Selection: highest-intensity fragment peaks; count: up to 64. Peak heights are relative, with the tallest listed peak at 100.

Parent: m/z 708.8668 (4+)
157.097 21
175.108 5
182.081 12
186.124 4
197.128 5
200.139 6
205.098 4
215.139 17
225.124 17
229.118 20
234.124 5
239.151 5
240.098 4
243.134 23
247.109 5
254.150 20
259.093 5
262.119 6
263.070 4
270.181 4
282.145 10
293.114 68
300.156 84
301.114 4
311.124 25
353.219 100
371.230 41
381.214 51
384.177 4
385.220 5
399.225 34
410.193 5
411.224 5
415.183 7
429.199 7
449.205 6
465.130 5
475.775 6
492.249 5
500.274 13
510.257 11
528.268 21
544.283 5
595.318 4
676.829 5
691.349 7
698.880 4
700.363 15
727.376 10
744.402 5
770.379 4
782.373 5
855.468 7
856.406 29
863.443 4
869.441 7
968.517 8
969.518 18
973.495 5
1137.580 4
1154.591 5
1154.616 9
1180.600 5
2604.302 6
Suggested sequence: KQQINDKLADIEQQGKNVGDQAKTY (confidence 90%)
Modifications: none; Error: -1.1 ppm; Matched intensity: 9%; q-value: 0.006; Protein's organism: Caenorhabditis elegans; Precursor neutral mass: 2831.438 Da; Residues the ladder does not order: K1-Q3, I4-D6, L8-D10, I11-E12, G15-V18, G19-A22, K23-T24
Ions assigned:
y1 182.081
b6 727.376
b10 1154.616
b7 855.468
b8-H2O^2 475.775
b3 385.220
y7 782.373
b2-H2O 239.151
y11 1180.600
y3 411.224
b12^2 698.880
b5-NH3 595.318
b10-NH3 1137.580

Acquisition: Sample organism: Caenorhabditis elegans. Conditions of this sample: strain: syp-4::ha(ie29); gfp::cosa-1(meIs8); genotype: HA-tagged SYP-4, GFP-tagged COSA-1; material: meiotic nuclei from germline; time: young adult (48 hours after L1); medium: peptone-enriched nematode growth medium with E. coli OP50; treatment: bait: anti-HA antibody (SYP-4::HA); extract: anti-HA immunoprecipitation, in-gel digestion. The proteins had been digested by chymotrypsin.